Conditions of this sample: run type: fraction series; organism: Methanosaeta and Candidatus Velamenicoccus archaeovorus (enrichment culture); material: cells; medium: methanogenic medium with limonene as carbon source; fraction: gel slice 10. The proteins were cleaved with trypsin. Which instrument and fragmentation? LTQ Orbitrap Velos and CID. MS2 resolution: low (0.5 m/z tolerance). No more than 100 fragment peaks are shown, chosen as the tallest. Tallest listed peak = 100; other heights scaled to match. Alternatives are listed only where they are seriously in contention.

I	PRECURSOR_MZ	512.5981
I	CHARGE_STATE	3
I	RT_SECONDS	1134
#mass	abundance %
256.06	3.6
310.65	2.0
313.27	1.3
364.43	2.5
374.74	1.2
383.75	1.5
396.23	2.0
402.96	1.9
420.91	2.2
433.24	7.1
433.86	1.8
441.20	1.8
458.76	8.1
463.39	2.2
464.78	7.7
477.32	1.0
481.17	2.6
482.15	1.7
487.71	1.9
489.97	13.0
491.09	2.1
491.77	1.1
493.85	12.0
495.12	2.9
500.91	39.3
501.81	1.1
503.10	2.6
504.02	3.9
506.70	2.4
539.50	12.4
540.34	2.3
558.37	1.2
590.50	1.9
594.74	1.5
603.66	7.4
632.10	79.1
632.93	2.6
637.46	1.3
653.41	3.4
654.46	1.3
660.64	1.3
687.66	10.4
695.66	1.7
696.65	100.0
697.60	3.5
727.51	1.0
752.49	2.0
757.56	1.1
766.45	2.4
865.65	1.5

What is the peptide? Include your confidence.
GSEGQVIVEQPQHK (confident)

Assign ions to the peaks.
* 256.06 = b3-H2O
* 433.24 = y7++
* 458.76 = y12-H2O+++
* 489.97 = y8++
* 493.85 = y13+++
* 506.70 = p-H2O+++
* 539.50 = y9++
* 603.66 = y10++
* 632.10 = y11++
* 653.41 = b7-H2O
* 654.46 = b7-H2O 13C
* 687.66 = y12-H2O++
* 696.65 = y12++
* 766.45 = y6

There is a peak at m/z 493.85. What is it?
The peak at m/z 493.85 belongs to y13+++, i.e. the last 13 residues (SEGQVIVEQPQHK), charge 3+.

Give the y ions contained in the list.
y6, y7, y8, y9, y10, y11, y12 and y13.

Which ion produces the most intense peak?
Identity of m/z 696.65: y12++ - the last 12 residues (EGQVIVEQPQHK), charge 2+.

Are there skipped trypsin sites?
No missed cleavages.